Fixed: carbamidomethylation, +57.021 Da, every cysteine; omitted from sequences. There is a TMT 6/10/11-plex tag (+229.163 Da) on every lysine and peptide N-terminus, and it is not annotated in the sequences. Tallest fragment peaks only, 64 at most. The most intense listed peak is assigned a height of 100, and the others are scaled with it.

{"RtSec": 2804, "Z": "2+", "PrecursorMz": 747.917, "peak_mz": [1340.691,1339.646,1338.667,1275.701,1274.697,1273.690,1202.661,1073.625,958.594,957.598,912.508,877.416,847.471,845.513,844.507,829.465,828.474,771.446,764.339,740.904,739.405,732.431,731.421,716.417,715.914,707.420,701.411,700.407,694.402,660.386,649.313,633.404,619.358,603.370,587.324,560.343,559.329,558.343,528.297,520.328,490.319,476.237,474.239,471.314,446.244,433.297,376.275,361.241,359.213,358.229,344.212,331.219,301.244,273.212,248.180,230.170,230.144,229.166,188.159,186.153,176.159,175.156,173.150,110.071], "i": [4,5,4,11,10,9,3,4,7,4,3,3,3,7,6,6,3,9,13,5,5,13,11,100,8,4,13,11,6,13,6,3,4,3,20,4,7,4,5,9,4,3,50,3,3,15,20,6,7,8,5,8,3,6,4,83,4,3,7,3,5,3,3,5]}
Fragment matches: 376.275 y1, 433.297 y2, 520.328 y3, 359.213 b1, 474.239 b2, 587.324 b3, 700.407 b4, 771.446 b5, 828.474 b6, 603.370 y4-CH4SO, 660.386 y5-CH4SO, 731.421 y6-CH4SO, 844.507 y7-CH4SO, 957.598 y8-CH4SO, 331.219 a1, 446.244 a2, 559.329 a3, 715.914 precursor-CH4SO(2+), 739.405 precursor-NH3(2+), 230.170 whole tag
Top hit: EDILAGM[Oxidation]SGK
Certainty: 0.99
Modified residues: oxidation on M7
Chemical formula: C58[13C]8H113N13[15N]2O21S
Intensity explained: 47%
Backbone bonds with an ion: 9 of 9
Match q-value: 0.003
Species: Mus musculus
Measured neutral mass: 1493.819 Da

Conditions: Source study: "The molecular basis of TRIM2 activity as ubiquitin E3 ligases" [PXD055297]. The study's record names Homo sapiens and Mus musculus. The sample: method: TMT isobaric labelling, high pH reversed-phase fractionation, nanoLC-MS/MS DDA; fraction: fraction 10. Enzyme used for proteolysis: trypsin. Method used for fragmentation: HCD.